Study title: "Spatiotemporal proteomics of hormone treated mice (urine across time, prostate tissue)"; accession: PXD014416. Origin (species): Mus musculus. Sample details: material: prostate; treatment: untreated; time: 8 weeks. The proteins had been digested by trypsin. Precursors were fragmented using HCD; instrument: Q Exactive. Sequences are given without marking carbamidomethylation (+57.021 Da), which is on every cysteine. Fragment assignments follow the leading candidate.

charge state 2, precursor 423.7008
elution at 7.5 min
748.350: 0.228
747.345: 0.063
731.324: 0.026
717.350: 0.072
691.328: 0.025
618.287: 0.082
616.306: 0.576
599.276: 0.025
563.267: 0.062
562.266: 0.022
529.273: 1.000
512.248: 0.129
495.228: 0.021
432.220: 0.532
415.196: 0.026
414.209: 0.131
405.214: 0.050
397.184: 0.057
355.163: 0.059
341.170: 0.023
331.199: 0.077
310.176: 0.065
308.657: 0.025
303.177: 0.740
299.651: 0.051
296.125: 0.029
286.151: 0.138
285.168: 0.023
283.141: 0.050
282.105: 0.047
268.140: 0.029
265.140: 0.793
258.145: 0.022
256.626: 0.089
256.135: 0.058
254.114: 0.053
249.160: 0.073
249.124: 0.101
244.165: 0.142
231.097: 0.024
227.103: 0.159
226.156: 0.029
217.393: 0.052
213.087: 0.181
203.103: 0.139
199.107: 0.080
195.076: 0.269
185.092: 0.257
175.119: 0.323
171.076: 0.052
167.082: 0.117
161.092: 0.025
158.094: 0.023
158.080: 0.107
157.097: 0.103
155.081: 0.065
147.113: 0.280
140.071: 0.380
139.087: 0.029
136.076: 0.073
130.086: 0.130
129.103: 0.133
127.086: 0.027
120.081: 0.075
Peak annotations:
157.097 → int. SP-CO
158.094 → y1-NH3
167.082 → int. SP-H2O
175.119 → y1
185.092 → int. SP
199.107 → int. PE-CO
203.103 → a2
213.087 → b2-H2O
227.103 → int. PE
231.097 → b2
256.135 → y4-H2O++
256.626 → y4-NH3++
265.140 → y4++
285.168 → y2-H2O
286.151 → y2-NH3
299.651 → y5-H2O++
303.177 → y2
308.657 → y5++
355.163 → int. PEQ
414.209 → y3-H2O
415.196 → y3-NH3
432.220 → y3
512.248 → y4-NH3
529.273 → y4
599.276 → y5-NH3
616.306 → y5
717.350 → y6
Best hit: ETSPEQR, firm, 99%
Calculated monoisotopic mass: 845.3879 Da
Precursor error: -1.0 ppm
Bond coverage: 6 of 6
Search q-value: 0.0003
Measured neutral mass: 845.387 Da
Order taken from the database: none